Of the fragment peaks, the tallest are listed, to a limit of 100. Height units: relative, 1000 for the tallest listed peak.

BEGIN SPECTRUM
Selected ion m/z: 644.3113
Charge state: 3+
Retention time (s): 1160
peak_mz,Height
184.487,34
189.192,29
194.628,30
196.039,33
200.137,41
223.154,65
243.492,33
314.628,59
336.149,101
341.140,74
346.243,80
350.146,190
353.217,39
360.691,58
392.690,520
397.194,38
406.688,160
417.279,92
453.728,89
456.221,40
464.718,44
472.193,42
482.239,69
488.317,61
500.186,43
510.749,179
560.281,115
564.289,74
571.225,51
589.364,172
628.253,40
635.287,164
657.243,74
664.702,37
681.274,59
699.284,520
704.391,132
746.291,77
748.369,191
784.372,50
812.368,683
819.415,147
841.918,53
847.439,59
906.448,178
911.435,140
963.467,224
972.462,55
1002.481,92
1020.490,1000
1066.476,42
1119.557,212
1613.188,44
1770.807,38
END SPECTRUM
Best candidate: TM[+15.9949]GH[+57.0215]AGAIVGGSDDTAAAKK
Probability correct: 0.75
Could also be: anything else (prob. 0.25)
Precursor neutral mass: 1929.912 Da
Labelled peaks: 200.137: internal AK, 314.628: b6^2, 341.140: b7-H2O^2, 346.243: y3, 350.146: b7^2, 406.688: b8^2, 417.279: y4, 453.728: y9^2, 456.221: b9^2, 472.193: a4, 482.239: y10^2, 488.317: y5, 500.186: b4, 510.749: y11^2, 560.281: y12^2, 571.225: b5, 589.364: y6, 628.253: b6, 635.287: b7-CH4SO, 681.274: b7-H2O, 699.284: b7, 704.391: y7, 748.369: b8-CH4SO, 784.372: a8, 812.368: b8, 819.415: y8, 841.918: y18^2, 847.439: b9-CH4SO, 906.448: y9, 911.435: b9, 963.467: y10, 1002.481: y11-H2O, 1020.490: y11, 1119.557: y12

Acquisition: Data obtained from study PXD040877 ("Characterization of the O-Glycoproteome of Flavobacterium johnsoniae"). The sample under study is from Flavobacterium johnsoniae UW101. Sample conditions: strain: UW101; material: soluble fraction; extract: SDS-PAGE gel bands, trypsin digest. The protease used was trypsin. Spectra were acquired on Orbitrap Fusion Lumos.